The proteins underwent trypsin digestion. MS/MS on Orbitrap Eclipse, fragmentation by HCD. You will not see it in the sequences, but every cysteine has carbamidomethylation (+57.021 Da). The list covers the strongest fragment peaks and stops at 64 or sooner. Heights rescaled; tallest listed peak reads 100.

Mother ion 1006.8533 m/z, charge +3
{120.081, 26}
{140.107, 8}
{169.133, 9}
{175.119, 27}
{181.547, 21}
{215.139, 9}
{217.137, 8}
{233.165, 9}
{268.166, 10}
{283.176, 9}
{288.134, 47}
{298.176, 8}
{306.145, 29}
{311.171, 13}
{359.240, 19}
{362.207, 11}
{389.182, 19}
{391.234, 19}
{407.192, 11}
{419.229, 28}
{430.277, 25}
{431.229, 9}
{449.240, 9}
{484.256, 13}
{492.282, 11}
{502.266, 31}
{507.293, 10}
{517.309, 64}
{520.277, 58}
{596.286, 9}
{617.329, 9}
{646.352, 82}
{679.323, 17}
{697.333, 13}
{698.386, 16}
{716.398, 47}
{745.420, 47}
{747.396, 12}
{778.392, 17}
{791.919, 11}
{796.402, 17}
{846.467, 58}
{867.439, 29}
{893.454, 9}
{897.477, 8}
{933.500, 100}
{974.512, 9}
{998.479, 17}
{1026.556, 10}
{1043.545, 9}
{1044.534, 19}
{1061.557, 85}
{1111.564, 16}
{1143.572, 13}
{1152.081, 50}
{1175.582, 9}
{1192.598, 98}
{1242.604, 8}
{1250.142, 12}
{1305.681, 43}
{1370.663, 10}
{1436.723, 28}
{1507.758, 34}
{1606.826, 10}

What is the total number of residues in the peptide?
29 amino acid residues.

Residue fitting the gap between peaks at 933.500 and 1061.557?
The gap is 128.057, which matches glutamine (Q), residue mass 128.059.

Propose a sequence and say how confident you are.
ASFITPVPGGVGPMTVAMLMQSTVESAK(+56.03)R
Match confidence: 0.90

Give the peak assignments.
120.081 = imm(F); 175.119 = y1; 215.139 = IT internal; 288.134 = b3-H2O; 298.176 = TPV internal; 306.145 = b3; 311.171 = VPGG internal; 359.240 = y2; 362.207 = FIT internal; 391.234 = a4; 419.229 = b4; 430.277 = y3; 449.240 = SFIT internal; 492.282 = a5; 502.266 = b5-H2O; 507.293 = PVPGGV internal; 517.309 = y4; 520.277 = b5; 617.329 = b6; 646.352 = y5; 698.386 = b7-H2O; 716.398 = b7; 745.420 = y6; 846.467 = y7; 933.500 = y8; 1026.556 = b11; 1043.545 = y9-H2O; 1044.534 = y9-NH3; 1061.557 = y9; 1143.572 = y22-NH3++; 1152.081 = y22++; 1175.582 = y10-NH3; 1192.598 = y10; 1250.142 = y24++; 1305.681 = y11; 1436.723 = y12; 1507.758 = y13; 1606.826 = y14

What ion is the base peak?
Peak m/z 933.500 -> y8: the last 8 residues (STVESAKR), charge 1+.